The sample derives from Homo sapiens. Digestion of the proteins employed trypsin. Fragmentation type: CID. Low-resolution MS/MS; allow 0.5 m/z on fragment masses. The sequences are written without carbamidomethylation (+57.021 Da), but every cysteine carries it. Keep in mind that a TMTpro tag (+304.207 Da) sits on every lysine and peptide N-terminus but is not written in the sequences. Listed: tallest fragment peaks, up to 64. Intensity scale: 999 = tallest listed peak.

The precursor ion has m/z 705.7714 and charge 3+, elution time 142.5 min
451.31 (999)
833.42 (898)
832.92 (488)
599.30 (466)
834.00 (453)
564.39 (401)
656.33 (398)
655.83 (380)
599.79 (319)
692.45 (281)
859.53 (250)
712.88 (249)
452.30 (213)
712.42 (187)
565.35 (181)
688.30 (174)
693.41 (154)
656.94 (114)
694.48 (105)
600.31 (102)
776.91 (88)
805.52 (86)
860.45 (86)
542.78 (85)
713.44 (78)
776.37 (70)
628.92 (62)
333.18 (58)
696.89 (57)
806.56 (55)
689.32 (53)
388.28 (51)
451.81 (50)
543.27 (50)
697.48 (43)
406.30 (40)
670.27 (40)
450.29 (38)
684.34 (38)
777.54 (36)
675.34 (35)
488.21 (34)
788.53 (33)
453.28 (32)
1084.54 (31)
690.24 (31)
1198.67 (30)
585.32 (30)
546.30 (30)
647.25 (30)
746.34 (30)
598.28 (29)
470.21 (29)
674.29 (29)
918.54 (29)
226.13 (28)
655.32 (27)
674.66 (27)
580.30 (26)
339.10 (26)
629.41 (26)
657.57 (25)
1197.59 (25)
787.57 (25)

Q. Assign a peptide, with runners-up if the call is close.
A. TPENLPQILLQLK (0.99)

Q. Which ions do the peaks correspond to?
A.
451.31 → y(1)
226.13 → y(1)++
564.39 → y(2)
692.45 → y(3)
805.52 → y(4)
918.54 → y(5)
580.30 → y(7)++
628.92 → y(8)++
406.30 → b(1)
746.34 → b(4)
859.53 → b(5)
1084.54 → b(7)
542.78 → b(7)++
1197.59 → b(8)
599.30 → b(8)++
656.33 → b(9)++
712.88 → b(10)++
776.91 → b(11)++
833.42 → b(12)++
787.57 → y(4)-H2O
788.53 → y(4)-NH3
565.35 → y(2) 13C
693.41 → y(3) 13C
806.56 → y(4) 13C
860.45 → b(5) 13C

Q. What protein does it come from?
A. Matrin-3 (MATR3, P43243), residues 134 to 146.